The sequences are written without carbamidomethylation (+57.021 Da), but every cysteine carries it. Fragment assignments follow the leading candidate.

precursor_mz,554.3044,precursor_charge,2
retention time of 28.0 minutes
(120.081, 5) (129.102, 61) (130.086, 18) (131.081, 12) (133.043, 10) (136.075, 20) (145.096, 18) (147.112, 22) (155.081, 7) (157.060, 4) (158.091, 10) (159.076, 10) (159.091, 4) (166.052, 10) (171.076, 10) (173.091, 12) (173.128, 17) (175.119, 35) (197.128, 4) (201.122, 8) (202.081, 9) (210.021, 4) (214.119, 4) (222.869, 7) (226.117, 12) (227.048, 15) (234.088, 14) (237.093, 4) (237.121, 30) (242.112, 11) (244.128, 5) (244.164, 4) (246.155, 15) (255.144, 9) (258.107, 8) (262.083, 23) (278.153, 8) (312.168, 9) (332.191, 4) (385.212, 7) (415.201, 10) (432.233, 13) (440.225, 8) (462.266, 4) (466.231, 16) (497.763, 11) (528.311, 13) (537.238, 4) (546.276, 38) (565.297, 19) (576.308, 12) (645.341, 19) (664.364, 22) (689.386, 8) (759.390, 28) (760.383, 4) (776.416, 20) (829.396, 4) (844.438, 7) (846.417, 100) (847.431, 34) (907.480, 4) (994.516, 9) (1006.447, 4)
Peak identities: y1-H2O at 129.102; y1 at 147.112; y6 at 664.364; y5 at 565.297; y1-NH3 at 130.086; a2 at 173.128; y4 at 466.231; y9++ at 497.763; y9 at 994.516; b2 at 201.122; y2 at 278.153; y8 at 907.480
Likeliest peptide: LSDKVVTSMK
Chance of being right: 99%
Alternatives: n/a
PTMs: none
Monoisotopic mass: 1106.6005 Da
Precursor mass error: -5.7 ppm
Intensity explained: 24%
Cleavages seen: 7 of 9
From protein: Nucleoprotein TPR (Tpr, F6ZDS4)

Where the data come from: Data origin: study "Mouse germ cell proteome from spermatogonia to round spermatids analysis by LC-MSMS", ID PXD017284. Species sampled: Mus musculus. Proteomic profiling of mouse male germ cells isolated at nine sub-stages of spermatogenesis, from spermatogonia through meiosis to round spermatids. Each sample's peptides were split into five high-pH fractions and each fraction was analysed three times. Sample details: material: male germ cells; fraction: fraction 3. Proteins were proteolysed with trypsin. The fragmentation method was HCD, and the measurements were made on Q Exactive HF.